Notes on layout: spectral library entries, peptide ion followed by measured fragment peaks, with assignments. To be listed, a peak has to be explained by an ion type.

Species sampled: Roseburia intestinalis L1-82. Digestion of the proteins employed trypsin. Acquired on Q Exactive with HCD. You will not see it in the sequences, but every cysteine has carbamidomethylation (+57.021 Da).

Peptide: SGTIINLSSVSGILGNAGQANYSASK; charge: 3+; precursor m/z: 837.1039
183.113;71 <int LS-H2O>,186.087;148 <int NA>,187.108;111 <int SV>,187.144;109 <int TI-CO>,197.128;73 <int TI-H2O>,
199.180;107 <int II-CO>,200.103;94 <int QA>,200.139;129 <int IN-CO>,201.123;112 <int LS>,215.139;119 <int TI>,
227.175;83 <int II>,228.098;279 <b3-H2O>,228.134;233 <int IN>,234.145;288 <y2>,243.108;109 <int GNA>,
246.108;416 <b3>,258.145;121 <int SGI>,285.156;166 <int LGN>,305.182;189 <y3>,315.165;73 <int NLS>,
331.197;129 <a4>,341.182;477 <b4-H2O>,341.216;113 <int IIN>,356.192;84 <int LGNA>,359.192;354 <b4>,
392.214;403 <y4>,444.282;98 <a5>,454.267;113 <b5-H2O>,472.276;151 <b5>,555.277;207 <y5>,
568.309;106 <b6-H2O>,569.291;117 <b6-NH3>,586.320;86 <b6>,669.320;294 <y6>,681.392;87 <b7-H2O>,
682.378;96 <b7-NH3>,699.403;191 <b7>,740.355;481 <y7>,786.438;76 <b8>,855.456;81 <b9-H2O>,
868.414;163 <y8>,908.411;108 <y9-NH3>,925.437;1000 <y9>,954.527;104 <b10-H2O>,996.474;297 <y10>,
1098.579;135 <b12-H2O>,1110.516;222 <y11>,1116.591;105 <b12>,1150.513;241 <y12-NH3>,1167.538;695 <y12>,
1263.597;108 <y13-NH3>,1280.621;257 <y13>
How sure: confident

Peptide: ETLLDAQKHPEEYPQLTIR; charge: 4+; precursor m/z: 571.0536
175.119;418 <y1>,187.144;174 <int TL-CO>,198.123;63 <int PQ-CO>,203.102;85 <a2>,213.087;183 <b2-H2O>,
215.139;111 <int TL>,226.118;312 <int PQ>,227.102;120 <int PE>,231.097;123 <b2>,271.176;96 <y2-NH3>,
288.202;177 <y2>,326.171;237 <b3-H2O>,342.202;62 <int LLD>,344.181;112 <b3>,355.713;273 <y6-NH3²⁺>,
356.145;200 <int PEE>,364.226;154 <y6²⁺>,389.250;972 <y3>,439.254;103 <b4-H2O>,484.324;91 <y4-H2O>,
502.334;1000 <y4>,519.208;102 <int PEEY>,554.281;86 <b5-H2O>,613.366;448 <y5-NH3>,622.816;128 <b11-H2O²⁺>,
630.392;279 <y5>,687.337;366 <b12-H2O²⁺>,696.342;201 <b12²⁺>,710.419;68 <y6-NH3>,727.445;156 <y6>,
768.869;203 <b13-H2O²⁺>,777.874;163 <b13²⁺>,1018.531;113 <b9-H2O>
How sure: confident

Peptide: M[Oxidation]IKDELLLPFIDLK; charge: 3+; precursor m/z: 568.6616
120.081;238 <imm(F)>,129.102;312 <y1-H2O>,130.086;115 <y1-NH3>,147.113;210 <y1>,199.180;99 <int LL-CO>,
201.123;80 <int ID-CO>,217.133;395 <int PF-CO>,227.175;40 <int LL>,229.118;52 <int ID>,233.131;131 <a2>,
233.165;50 <int FI-CO>,242.186;77 <y2-H2O>,244.129;60 <int KD>,245.077;69 <int DE>,245.128;471 <int PF>,
260.196;467 <y2>,261.126;72 <b2>,261.160;38 <int FI>,357.212;64 <y3-H2O>,358.160;100 <int DEL>,
358.212;152 <int LPF>,366.718;294 <y6²⁺>,375.223;204 <y3>,376.186;154 <int FID>,471.245;46 <int DELL>,
473.239;691 <int PFID>,486.256;99 <int IKDE>,488.308;193 <y4>,504.248;69 <b4>,586.323;148 <int PFIDL>,
605.295;51 <a5>,633.290;188 <b5>,635.375;177 <y5>,682.378;72 <b6-CH4SO>,718.379;107 <a6>,
732.428;1000 <y6>,746.374;548 <b6>,795.458;103 <b7-CH4SO>,831.461;57 <a7>,841.449;36 <b7-H2O>,
845.514;87 <y7>,859.458;385 <b7>
How sure: confident

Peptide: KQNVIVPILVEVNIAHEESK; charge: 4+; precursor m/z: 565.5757
183.149;1000 <int PI-CO>,185.165;426 <int VI-CO>,186.124;53 <int NV-CO>,197.128;53 <int VP>,199.180;104 <int IL-CO>,
201.123;256 <int VE-CO>,211.144;725 <int PI>,213.159;240 <int VI>,214.118;124 <int NV>,227.175;133 <int IL>,
229.118;257 <int VE>,234.145;230 <y2>,240.134;53 <b2-NH3>,292.181;87 <b5²⁺>,324.228;390 <int PIL>,
325.150;110 <int EVN-H2O>,327.202;146 <int NVI>,342.177;123 <int QNV>,342.202;123 <int LVE>,343.161;85 <int EVN>,
345.177;66 <y3-H2O>,354.178;53 <b3-NH3>,363.186;62 <y3>,371.204;93 <b3>,390.242;52 <b7²⁺>,
423.297;128 <int IVPI>,442.277;107 <a4>,453.245;151 <b4-NH3>,467.189;53 <int AHEE>,470.272;713 <b4>,
492.229;129 <y4>,513.763;57 <y9²⁺>,514.265;62 <y9²⁺ M+1>,552.342;108 <int PILVE>,555.361;112 <a5>,
569.279;73 <y10-H2O²⁺>,578.285;125 <y10²⁺>,583.356;847 <b5>,627.819;168 <y11²⁺>,629.288;323 <y5>,
654.431;94 <a6>,665.397;63 <b6-NH3>,682.424;773 <b6>,684.361;161 <y12²⁺>,700.325;480 <y6>,
789.430;87 <y14²⁺>,813.409;155 <y7>,892.560;153 <b8>,927.453;322 <y8>,1026.522;208 <y9>,
1137.553;61 <y10-H2O>,1155.564;330 <y10>,1254.632;197 <y11>,1367.717;123 <y12>
How sure: confident